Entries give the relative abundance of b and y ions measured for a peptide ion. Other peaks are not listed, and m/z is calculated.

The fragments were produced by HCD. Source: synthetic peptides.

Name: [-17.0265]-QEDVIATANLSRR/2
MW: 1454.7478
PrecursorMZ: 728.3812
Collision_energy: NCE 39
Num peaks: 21
175.119 919 y1
241.082 310 b2
331.220 40 y2
356.109 909 b3
358.712 70 y6(2+)
409.236 110 y7(2+)
418.252 60 y3
444.754 270 y8(2+)
455.177 999 b4
501.296 340 y9(2+)
531.336 70 y4
550.830 899 y10(2+)
568.261 240 b5
608.344 120 y11(2+)
639.298 70 b6
645.379 90 y5
716.416 110 y6
817.464 130 y7
888.501 280 y8
1001.585 90 y9
1281.643 60 b12

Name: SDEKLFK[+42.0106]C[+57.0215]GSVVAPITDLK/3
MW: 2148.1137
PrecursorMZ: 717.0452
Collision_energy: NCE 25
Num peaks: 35
147.113 20 y1
203.066 50 b2
260.197 60 y2
332.109 20 b3
343.708 190 y6(2+)
375.224 20 y3
379.226 70 y7(2+)
445.735 60 b7(2+)
460.204 20 b4
476.271 20 y4
525.750 70 b8(2+)
554.261 110 b9(2+)
573.288 50 b5
589.356 20 y5
597.777 270 b10(2+)
630.337 50 y12(2+)
647.311 110 b11(2+)
686.408 809 y6
696.845 120 b12(2+)
715.390 100 y13(2+)
720.356 90 b6
732.364 60 b13(2+)
757.445 649 y7
856.514 999 y8
890.462 220 b7
909.513 50 y16(2+)
955.582 180 y9
1042.614 80 y10
1050.492 80 b8
1099.636 120 y11
1107.514 50 b9
1194.546 120 b10
1259.666 20 y12
1293.614 140 b11
1463.720 20 b13

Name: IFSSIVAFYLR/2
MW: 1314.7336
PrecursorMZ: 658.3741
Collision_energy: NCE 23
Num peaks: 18
175.119 50 y1
261.160 629 b2
288.203 50 y2
348.192 140 b3
435.224 160 b4
451.266 130 y3
548.308 220 b5
598.335 210 y4
601.832 160 y10(2+)
647.376 100 b6
669.372 519 y5
718.413 60 b7
768.440 919 y6
865.482 30 b8
881.524 480 y7
968.556 250 y8
1055.588 999 y9
1202.657 110 y10